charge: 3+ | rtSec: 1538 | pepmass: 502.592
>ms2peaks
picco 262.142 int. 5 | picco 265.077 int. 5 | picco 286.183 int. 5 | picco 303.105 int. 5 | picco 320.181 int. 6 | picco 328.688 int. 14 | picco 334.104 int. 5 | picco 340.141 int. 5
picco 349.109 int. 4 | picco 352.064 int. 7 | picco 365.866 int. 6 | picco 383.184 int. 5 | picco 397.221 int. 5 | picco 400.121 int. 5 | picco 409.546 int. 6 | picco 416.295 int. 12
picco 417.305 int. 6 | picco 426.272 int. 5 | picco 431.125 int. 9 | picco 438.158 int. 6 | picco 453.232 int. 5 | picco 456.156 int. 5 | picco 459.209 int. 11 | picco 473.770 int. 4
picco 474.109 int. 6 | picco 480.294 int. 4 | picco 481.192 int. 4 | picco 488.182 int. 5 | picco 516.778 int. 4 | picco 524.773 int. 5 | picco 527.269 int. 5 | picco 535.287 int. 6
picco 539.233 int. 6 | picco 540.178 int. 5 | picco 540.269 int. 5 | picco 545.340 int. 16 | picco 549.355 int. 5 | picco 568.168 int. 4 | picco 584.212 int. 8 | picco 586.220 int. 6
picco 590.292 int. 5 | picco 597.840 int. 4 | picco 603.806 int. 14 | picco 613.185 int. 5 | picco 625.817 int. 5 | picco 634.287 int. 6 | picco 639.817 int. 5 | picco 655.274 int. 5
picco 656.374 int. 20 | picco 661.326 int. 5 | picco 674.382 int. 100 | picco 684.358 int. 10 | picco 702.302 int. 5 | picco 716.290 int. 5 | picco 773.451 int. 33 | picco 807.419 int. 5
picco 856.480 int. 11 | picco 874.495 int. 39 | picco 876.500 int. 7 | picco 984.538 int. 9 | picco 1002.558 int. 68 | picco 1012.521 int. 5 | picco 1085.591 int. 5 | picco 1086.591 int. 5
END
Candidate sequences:
#1 LNEM(ox)GATVEELKR (prob. 0.99)
Chemical formula: C62H108N18O23S; Monoisotopic mass: 1504.7555 Da; Share of listed intensity explained: 58%; Bond coverage: 7 of 12; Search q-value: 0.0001; Precursor neutral mass: 1504.754 Da
Peak identities: y5 674.382, y9 1002.558, y7 874.495, y6 773.451, y5-18 656.374, y4 545.340, y5-18(2+) 328.688, y3 416.295, y7-18 856.480, int TVEE 459.209, y9-18 984.538, y11(2+) 639.817, y10-64 isotope 1086.591, int EM(ox)G 334.104, y10-64 1085.591, y2-17 286.183, b7-17 716.290

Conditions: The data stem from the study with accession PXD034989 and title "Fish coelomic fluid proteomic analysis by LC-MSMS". The digestion used trypsin. The mass spectrometer was timsTOF Pro.